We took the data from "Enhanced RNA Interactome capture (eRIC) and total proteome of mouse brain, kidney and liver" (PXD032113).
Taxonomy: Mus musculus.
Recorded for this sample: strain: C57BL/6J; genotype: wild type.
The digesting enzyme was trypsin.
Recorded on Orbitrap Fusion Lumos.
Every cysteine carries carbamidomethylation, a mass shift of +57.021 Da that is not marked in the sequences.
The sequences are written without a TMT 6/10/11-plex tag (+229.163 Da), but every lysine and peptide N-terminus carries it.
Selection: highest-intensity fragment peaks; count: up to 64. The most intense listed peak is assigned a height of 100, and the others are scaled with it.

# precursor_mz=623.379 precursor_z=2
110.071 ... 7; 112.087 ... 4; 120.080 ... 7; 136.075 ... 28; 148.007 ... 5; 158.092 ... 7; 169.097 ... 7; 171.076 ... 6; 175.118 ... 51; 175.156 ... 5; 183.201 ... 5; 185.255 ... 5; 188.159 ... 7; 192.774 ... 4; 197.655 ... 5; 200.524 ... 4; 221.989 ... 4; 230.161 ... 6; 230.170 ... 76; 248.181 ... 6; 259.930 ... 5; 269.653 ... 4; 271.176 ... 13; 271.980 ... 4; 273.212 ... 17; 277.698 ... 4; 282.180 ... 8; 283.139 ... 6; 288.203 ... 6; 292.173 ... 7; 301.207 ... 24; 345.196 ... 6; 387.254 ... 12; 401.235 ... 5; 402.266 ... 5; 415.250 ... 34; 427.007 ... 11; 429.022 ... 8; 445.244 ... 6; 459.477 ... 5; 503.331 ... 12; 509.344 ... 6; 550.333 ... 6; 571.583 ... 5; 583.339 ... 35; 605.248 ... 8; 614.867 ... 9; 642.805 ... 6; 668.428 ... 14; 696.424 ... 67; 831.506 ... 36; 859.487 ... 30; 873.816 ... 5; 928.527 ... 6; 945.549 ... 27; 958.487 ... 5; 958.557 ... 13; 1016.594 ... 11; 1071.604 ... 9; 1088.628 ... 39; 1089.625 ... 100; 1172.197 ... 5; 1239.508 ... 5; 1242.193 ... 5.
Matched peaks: 175.118 -> y(1) +R; 288.203 -> y(2) +L; 550.333 -> y(4) +YV; 831.506 -> y(7) +PAL; 945.549 -> y(8) +N; 301.207 -> b(1) +A; 415.250 -> b(2) +N; 583.339 -> b(4) +PA; 696.424 -> b(5) +L; 859.487 -> b(6) +Y; 958.557 -> b(7) +V; 158.092 -> y(1)-NH3; 271.176 -> y(2)-NH3; 928.527 -> y(8)-NH3; 273.212 -> a(1); 387.254 -> a(2); 668.428 -> a(5); 614.867 -> precursor-NH3²⁺; 169.097 -> PA internal; 282.180 -> PAL internal; 283.139 -> NPA internal; 445.244 -> PALY internal; 112.087 -> imm. R-NH3; 136.075 -> imm. Y; 230.170 -> whole tag
Proposed sequence: ANPALYVLR
Posterior probability: 0.99
Elemental formula: C55[13C]4H97N14[15N]O14 | Explained intensity: 60% | Bond coverage: 7 of 8 | Protein match: Pre-mRNA-processing-splicing factor 8 (Prpf8, Q99PV0) | Taxon: Mus musculus | Residues whose order the peaks leave open: P3-A4